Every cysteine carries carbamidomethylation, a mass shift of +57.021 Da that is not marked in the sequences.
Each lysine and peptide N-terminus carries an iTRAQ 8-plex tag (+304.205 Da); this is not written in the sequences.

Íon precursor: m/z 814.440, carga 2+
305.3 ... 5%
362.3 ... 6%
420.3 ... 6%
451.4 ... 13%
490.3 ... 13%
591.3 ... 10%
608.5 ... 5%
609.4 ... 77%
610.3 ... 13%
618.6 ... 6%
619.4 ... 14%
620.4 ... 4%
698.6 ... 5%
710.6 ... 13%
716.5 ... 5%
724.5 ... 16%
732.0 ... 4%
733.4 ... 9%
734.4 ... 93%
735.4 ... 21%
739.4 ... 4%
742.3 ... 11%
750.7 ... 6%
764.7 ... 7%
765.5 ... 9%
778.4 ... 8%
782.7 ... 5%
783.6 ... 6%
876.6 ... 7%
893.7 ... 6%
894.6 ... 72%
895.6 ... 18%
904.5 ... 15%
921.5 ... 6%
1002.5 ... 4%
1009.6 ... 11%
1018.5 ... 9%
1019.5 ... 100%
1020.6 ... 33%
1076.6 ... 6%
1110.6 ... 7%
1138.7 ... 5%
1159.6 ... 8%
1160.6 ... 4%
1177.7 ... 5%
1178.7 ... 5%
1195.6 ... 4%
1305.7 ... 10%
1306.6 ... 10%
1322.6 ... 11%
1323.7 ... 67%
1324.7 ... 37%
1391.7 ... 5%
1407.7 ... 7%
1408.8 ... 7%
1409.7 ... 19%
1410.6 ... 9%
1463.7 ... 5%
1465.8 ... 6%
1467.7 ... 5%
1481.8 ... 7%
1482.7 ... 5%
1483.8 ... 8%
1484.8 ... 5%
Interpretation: GQEN[+0.9840]GLDGTK 0.98
Elemental formula: C54[13C]14H114N18[15N]2O25
Calculated monoisotopic mass: 1626.8674 Da
Explained intensity: 60%
Source protein: Ubiquitin associated protein 2-like (Ubap2l, A0A8I5ZUK2)
Residues: 163-172
Precursor neutral mass: 1626.865 Da
Interpreted peaks:
305.3 ... 5% (?)
362.3 ... 6% (b1)
420.3 ... 6% (?)
451.4 ... 13% (y1)
490.3 ... 13% (b2)
591.3 ... 10% (a3 or y3-H2O)
608.5 ... 5% (?)
609.4 ... 77% (y3)
610.3 ... 13% (y3 M+1)
618.6 ... 6% (?)
619.4 ... 14% (b3)
620.4 ... 4% (b3 M+1)
698.6 ... 5% (?)
710.6 ... 13% (?)
716.5 ... 5% (b4-H2O)
724.5 ... 16% (y4)
732.0 ... 4% (?)
733.4 ... 9% (?)
734.4 ... 93% (b4)
735.4 ... 21% (b4 M+1)
739.4 ... 4% (?)
742.3 ... 11% (?)
750.7 ... 6% (?)
764.7 ... 7% (?)
765.5 ... 9% (?)
778.4 ... 8% (?)
782.7 ... 5% (?)
783.6 ... 6% (?)
876.6 ... 7% (?)
893.7 ... 6% (?)
894.6 ... 72% (y6)
895.6 ... 18% (y6 M+1)
904.5 ... 15% (b6)
921.5 ... 6% (?)
1002.5 ... 4% (b7-NH3)
1009.6 ... 11% (y7)
1018.5 ... 9% (?)
1019.5 ... 100% (b7)
1020.6 ... 33% (b7 M+1)
1076.6 ... 6% (b8)
1110.6 ... 7% (?)
1138.7 ... 5% (y8)
1159.6 ... 8% (b9-H2O)
1160.6 ... 4% (?)
1177.7 ... 5% (b9)
1178.7 ... 5% (?)
1195.6 ... 4% (?)
1305.7 ... 10% (?)
1306.6 ... 10% (?)
1322.6 ... 11% (?)
1323.7 ... 67% (?)
1324.7 ... 37% (?)
1391.7 ... 5% (?)
1407.7 ... 7% (?)
1408.8 ... 7% (?)
1409.7 ... 19% (?)
1410.6 ... 9% (?)
1463.7 ... 5% (?)
1465.8 ... 6% (?)
1467.7 ... 5% (?)
1481.8 ... 7% (?)
1482.7 ... 5% (?)
1483.8 ... 8% (?)
1484.8 ... 5% (?)

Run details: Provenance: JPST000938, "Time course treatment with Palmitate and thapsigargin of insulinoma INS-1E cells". The sample derives from Rattus rattus. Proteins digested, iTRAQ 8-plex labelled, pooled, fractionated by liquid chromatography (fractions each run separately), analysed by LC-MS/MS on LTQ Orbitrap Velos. The sample: material: INS-1E insulinoma cells; strain: INS-1E. Protease for the digest: trypsin. Note that the data were acquired on LTQ Orbitrap Velos with CID fragmentation. MS2 resolution: low (0.5 m/z tolerance).